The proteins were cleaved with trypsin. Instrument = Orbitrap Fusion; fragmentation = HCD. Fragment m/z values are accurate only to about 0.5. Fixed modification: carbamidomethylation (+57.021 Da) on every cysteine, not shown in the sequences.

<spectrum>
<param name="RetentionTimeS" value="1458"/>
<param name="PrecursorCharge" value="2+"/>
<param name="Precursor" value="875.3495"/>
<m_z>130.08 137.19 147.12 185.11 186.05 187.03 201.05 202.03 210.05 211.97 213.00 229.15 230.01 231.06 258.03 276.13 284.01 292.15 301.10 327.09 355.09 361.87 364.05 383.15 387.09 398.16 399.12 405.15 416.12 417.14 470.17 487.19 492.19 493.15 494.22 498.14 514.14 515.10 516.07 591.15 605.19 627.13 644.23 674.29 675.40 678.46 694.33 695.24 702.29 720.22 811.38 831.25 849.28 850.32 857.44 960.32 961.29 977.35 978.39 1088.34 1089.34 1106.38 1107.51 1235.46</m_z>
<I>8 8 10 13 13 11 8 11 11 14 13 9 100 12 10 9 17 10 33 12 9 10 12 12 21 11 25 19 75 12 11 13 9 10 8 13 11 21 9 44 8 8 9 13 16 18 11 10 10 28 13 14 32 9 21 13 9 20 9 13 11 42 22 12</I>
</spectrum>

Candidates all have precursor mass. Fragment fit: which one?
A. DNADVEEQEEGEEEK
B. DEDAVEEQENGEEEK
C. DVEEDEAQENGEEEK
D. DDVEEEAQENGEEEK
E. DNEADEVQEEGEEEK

It is A, DNADVEEQEEGEEEK. The counts of b and y ions that match are 14 for A, 4 for B, 4 for C, 5 for D and 9 for E.

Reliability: 0.99
Peak assignments: 147.12 = y1+ +K, 276.13 = y2+ +E, 405.15 = y3+ +E, 591.15 = y5+ +GE, 720.22 = y6+ +E, 849.28 = y7+ +E, 977.35 = y8+ +Q, 1106.38 = y9+ +E, 1235.46 = y10+ +E, 230.01 = b2+ +DN, 301.10 = b3+ +A, 416.12 = b4+ +D, 515.10 = b5+ +V, 644.23 = b6+ +E, 387.09 = y3-H2O+, 831.25 = y7-H2O+, 960.32 = y8-NH3+, 1088.34 = y9-H2O+, 211.97 = b2-H2O+, 284.01 = b3-NH3+, 398.16 = b4-H2O+, 399.12 = b4-NH3+, 498.14 = b5-NH3+, 627.13 = b6-NH3+, 202.03 = a2+, 487.19 = a5+, 417.14 = b4+ M+1, 516.07 = b5+ M+1, 850.32 = y7+ M+1, 961.29 = y8-NH3+ M+1, 978.39 = y8+ M+1, 1107.51 = y9+ M+1